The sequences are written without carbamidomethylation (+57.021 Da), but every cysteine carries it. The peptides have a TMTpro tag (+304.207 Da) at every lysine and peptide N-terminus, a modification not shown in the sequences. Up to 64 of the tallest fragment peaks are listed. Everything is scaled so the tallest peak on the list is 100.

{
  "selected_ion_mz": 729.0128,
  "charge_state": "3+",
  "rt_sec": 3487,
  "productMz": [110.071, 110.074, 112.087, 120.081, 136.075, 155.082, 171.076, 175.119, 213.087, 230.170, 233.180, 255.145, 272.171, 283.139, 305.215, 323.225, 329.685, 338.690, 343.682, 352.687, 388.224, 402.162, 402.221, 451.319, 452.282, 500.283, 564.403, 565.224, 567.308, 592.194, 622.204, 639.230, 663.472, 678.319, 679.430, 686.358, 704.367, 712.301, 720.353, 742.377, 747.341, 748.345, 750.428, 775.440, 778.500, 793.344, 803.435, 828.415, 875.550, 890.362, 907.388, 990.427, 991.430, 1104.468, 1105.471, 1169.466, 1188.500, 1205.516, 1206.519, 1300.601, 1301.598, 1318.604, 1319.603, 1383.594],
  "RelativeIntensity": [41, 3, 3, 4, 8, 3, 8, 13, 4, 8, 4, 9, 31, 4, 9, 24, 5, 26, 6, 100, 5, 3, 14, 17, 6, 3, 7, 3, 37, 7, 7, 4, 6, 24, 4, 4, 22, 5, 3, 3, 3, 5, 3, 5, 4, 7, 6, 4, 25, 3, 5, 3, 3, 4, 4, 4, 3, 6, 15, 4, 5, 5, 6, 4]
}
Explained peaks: y1 175.119, y2 272.171, y5 678.319, y6 793.344, y7 907.388, b1 452.282, b2 567.308, b3 704.367, b3++ 352.687, b4 803.435, b4++ 402.221, y2-NH3 255.145, y7-NH3 890.362, y8-CH4SO 990.427, y9-CH4SO 1104.468, y10-CH4SO 1205.516, y11-CH4SO 1318.604, b3-H2O 686.358, b3-H2O++ 343.682, b6-H2O++ 500.283, a4 775.440, imm. H 110.071, imm. R-NH3 112.087, imm. F 120.081, imm. Y 136.075, tag ion 305.215, y8-CH4SO isotope 991.430, y9-CH4SO isotope 1105.471, y11-CH4SO isotope 1319.603
Sequence: FDHVITNM[Oxidation]NN[Deamidated]NYEPR [0.90]
Mass error: -3.0 ppm | Intensity explained: 62% | Protein: Complement C1q subcomponent subunit B (C1QB, P02746) | Location: 142-156 | Species: Homo sapiens

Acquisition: Origin (species): Homo sapiens. Peptides were generated by digestion with trypsin. Fragment spectra were generated by HCD and measured on Orbitrap Exploris 480.